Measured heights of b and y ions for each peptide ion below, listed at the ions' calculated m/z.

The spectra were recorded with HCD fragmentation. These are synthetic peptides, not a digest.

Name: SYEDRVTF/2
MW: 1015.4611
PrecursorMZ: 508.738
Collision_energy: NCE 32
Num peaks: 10
166.086 14 y1
251.103 11 b2
267.134 7 y2
522.303 9 y4
637.330 26 y5
651.273 11 b5
750.342 6 b6
766.373 100 y6
851.389 6 b7
929.436 5 y7

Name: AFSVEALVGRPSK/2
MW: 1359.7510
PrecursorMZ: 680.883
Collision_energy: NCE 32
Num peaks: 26
147.113 21 y1
219.113 39 b2
234.145 3 y2
306.145 45 b3
331.198 24 y3
378.740 2 y7++
405.213 5 b4
414.259 3 y8++
478.780 7 y9++
487.299 8 y4
528.314 12 y10++
534.256 4 b5
544.320 79 y5
571.830 32 y11++
605.293 9 b6
643.389 79 y6
645.364 10 y12++
718.377 7 b7
756.473 62 y7
817.445 2 b8
827.510 86 y8
956.552 100 y9
1030.568 13 b10
1055.621 20 y10
1142.653 42 y11
1214.653 3 b12

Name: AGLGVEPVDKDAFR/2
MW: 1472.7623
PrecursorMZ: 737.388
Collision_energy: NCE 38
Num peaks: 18
129.066 2 b2
175.119 19 y1
242.150 7 b3
299.171 23 b4
322.187 3 y2
393.224 43 y3
398.240 4 b5
425.725 2 y7++
474.251 18 y8++
508.251 11 y4
616.817 3 y11++
636.346 44 y5
751.373 19 y6
850.442 8 y7
947.495 100 y8
1076.537 27 y9
1175.605 5 y10
1232.627 10 y11